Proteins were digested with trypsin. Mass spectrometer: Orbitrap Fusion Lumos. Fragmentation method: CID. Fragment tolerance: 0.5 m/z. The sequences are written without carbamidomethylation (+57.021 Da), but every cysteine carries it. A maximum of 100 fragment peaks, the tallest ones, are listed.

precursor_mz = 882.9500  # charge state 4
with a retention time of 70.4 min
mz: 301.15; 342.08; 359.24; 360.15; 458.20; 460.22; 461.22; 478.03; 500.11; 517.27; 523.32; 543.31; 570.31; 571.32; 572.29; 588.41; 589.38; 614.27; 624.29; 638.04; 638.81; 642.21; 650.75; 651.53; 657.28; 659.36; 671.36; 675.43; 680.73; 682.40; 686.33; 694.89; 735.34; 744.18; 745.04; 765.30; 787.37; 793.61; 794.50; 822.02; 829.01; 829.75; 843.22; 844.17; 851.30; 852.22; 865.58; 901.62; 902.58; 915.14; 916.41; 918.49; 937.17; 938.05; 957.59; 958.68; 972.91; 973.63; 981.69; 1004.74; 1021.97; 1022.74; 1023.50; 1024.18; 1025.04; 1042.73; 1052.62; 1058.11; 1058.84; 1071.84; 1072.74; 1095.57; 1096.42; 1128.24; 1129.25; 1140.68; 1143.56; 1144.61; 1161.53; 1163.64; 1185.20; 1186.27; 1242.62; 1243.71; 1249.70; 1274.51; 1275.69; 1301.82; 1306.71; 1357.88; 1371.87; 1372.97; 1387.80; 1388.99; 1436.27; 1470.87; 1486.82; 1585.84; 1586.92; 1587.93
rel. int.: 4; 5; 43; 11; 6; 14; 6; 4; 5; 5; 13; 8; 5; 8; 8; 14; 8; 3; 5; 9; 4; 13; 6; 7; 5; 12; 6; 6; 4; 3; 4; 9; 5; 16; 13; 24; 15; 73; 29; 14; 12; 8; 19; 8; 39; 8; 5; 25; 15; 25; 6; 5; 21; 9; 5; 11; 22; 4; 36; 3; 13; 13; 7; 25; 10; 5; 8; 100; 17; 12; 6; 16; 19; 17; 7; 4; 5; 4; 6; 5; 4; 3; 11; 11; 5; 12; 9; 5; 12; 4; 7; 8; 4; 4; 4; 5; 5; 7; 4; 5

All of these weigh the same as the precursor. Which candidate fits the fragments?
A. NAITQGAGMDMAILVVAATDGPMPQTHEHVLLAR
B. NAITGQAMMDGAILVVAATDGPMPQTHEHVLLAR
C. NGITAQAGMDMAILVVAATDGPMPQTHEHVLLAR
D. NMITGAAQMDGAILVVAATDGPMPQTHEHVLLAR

Option D: NMITGAAQMDGAILVVAATDGPMPQTHEHVLLAR. The counts of b and y ions that match are 22 for A, 26 for B, 23 for C and 31 for D.

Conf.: 99%
Fragment assignments:
359.24  y3+
360.15  y3+ iso1
460.22  b4+
461.22  b4+ iso1
517.27  b5+
570.31  b6-H2O+
588.41  b6+
638.04  b13++
659.36  b7+
787.37  b8+
793.61  y14++ or b16++
829.01  b17++
851.30  y15++
901.62  y16++
915.14  b19++ or y26+++
918.49  b9+
937.17  y17++
972.91  y18++ or b20++
1021.97  y19++
1024.18  y30+++
1071.84  y20++
1095.57  y32+++ or b32+++
1128.24  y21++
1143.56  b12-H2O+
1144.61  b12-H2O+ iso1
1161.53  b12+
1163.64  b24++
1274.51  b13+
1275.69  b13+ iso1
1371.87  y26++
1387.80  b14+
1388.99  b14+ iso1
1486.82  b15+